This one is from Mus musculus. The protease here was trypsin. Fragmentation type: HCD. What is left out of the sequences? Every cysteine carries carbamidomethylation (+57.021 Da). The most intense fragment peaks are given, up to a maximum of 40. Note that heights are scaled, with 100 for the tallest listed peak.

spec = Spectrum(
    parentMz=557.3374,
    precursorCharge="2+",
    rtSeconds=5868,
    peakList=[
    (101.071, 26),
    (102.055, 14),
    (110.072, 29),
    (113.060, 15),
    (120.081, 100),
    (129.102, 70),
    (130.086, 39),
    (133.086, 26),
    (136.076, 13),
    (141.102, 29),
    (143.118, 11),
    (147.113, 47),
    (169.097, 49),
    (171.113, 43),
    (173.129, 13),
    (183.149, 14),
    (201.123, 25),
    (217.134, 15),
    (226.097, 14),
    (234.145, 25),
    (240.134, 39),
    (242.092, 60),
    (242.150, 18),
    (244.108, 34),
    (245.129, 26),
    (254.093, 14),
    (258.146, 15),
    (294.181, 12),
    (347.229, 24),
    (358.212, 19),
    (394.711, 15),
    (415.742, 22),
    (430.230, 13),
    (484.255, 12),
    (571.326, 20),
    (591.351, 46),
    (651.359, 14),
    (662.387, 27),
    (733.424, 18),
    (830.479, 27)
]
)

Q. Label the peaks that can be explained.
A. 120.08 -> immonium F | 129.10 -> y1-H2O+ | 130.09 -> y1-NH3+ | 141.10 -> int. PA-CO | 143.12 -> a2+ | 147.11 -> y1+ | 169.10 -> int. PA | 171.11 -> b2+ | 173.13 -> int. LS-CO | 201.12 -> int. LS | 217.13 -> int. PF-CO | 234.15 -> y2+ | 240.13 -> int. PAA | 245.13 -> int. PF | 347.23 -> y3+ | 358.21 -> y7-H2O++ | 415.74 -> y8++ | 484.26 -> int. PAAPF | 591.35 -> y5+ | 662.39 -> y6+ | 733.42 -> y7+ | 830.48 -> y8+

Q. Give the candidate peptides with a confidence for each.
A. IGLPAAPFLSK (almost certain)

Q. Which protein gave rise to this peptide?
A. Ataxin-1 (Atxn1, P54254), residues 726 to 736.